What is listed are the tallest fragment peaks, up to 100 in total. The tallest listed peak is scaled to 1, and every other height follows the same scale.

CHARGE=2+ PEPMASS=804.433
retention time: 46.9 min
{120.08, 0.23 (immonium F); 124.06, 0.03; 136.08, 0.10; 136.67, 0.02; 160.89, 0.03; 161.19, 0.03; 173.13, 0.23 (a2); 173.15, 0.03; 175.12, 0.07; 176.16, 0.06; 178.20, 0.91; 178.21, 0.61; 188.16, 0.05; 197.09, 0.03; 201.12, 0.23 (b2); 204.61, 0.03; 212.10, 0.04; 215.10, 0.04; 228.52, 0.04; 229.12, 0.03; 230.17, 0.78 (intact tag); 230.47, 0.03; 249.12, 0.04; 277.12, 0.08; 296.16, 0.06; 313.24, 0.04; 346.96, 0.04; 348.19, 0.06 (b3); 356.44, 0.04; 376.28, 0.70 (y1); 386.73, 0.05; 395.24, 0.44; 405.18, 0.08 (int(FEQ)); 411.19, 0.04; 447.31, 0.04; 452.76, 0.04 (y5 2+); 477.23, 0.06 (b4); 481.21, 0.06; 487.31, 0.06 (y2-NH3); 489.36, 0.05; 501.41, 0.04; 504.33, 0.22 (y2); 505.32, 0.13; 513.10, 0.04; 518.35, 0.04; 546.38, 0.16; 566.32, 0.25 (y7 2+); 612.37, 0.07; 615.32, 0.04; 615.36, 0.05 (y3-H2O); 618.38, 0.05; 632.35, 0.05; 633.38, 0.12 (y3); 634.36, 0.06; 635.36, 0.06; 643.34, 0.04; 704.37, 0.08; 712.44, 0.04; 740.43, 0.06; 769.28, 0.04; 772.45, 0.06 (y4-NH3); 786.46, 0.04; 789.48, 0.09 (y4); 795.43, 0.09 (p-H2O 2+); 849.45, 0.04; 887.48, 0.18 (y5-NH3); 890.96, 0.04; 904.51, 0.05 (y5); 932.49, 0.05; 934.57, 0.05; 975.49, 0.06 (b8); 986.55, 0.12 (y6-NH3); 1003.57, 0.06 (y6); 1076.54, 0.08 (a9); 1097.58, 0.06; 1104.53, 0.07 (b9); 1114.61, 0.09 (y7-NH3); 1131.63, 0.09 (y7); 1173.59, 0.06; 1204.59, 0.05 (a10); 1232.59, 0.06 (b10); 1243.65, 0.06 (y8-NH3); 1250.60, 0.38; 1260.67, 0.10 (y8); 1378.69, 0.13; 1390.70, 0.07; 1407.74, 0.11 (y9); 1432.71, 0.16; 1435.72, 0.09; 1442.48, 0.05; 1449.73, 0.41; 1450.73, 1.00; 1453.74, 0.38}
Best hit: SLFEQVDREQK[TMT6plex]
Certainty: 99%
Competing matches: nothing close
PTMs: a TMT 6/10/11-plex tag on K11
Elemental formula: C67[13C]4H115N18[15N]O23
Explained intensity: 38%
Bond coverage: 9 of 10
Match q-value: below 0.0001
Protein match: Dehydrogenase/reductase SDR family member 1 (Dhrs1, Q99L04)
Protein's organism: Mus musculus
Neutral mass: 1606.851 Da
Residues the ladder does not order: S1-L2

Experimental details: Organism: Mus musculus. Experimental condition: run type: fraction series; material: liver; genotype: Hlcs floxed; time: 24 h fasted; tmt mix: eGFP-injected control and iCre-injected Hlcs liver knockout; fraction: 22. The digest was prepared with trypsin. Peptides were fragmented with HCD and the spectra were recorded on Orbitrap Fusion Lumos.